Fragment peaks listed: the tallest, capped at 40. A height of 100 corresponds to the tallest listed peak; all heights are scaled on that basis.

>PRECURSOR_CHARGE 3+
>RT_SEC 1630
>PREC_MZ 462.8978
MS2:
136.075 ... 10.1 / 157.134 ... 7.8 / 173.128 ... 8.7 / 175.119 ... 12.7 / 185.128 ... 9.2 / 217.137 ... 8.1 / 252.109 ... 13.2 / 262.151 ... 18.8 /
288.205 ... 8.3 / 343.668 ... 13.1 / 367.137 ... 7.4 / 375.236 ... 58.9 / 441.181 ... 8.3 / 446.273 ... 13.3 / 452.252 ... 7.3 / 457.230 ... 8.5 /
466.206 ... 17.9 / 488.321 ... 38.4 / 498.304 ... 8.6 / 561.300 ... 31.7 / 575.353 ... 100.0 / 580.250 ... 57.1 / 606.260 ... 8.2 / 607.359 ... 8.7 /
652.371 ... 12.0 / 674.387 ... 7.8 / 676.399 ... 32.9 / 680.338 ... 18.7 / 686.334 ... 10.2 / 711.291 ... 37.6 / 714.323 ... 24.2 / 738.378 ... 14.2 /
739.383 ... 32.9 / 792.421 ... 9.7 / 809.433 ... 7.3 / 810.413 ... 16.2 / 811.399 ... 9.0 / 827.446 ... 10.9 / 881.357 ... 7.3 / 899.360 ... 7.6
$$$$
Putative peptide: NHDVNMTSILSR (very strong)
Modifications: none
Elemental formula: C56H95N19O20S
Calculated monoisotopic mass: 1385.6721 Da
Mass error: -0.4 ppm
Matched intensity: 57%
Bond coverage: 10 of 11
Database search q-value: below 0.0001
Organism: Ferrimicrobium acidiphilum
Precursor neutral mass: 1385.672 Da
Residues whose order the peaks leave open: N1-H2
Annotation:
mz,ion
175.119,y1
252.109,b2
262.151,y2
367.137,b3
375.236,y3
441.181,b8-H2O 2+
457.230,parent-NH3 3+
466.206,b4
488.321,y4
575.353,y5
580.250,b5
676.399,y6
711.291,b6
881.357,b8-H2O
899.360,b8

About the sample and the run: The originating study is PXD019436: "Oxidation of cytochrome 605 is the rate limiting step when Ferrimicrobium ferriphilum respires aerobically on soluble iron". This one is from Ferrimicrobium acidiphilum DSM 19497. Conditions of this sample: strain: DSM 19497; material: cells. enzyme=trypsin. Spectra were acquired by HCD fragmentation; the instrument was Orbitrap Fusion.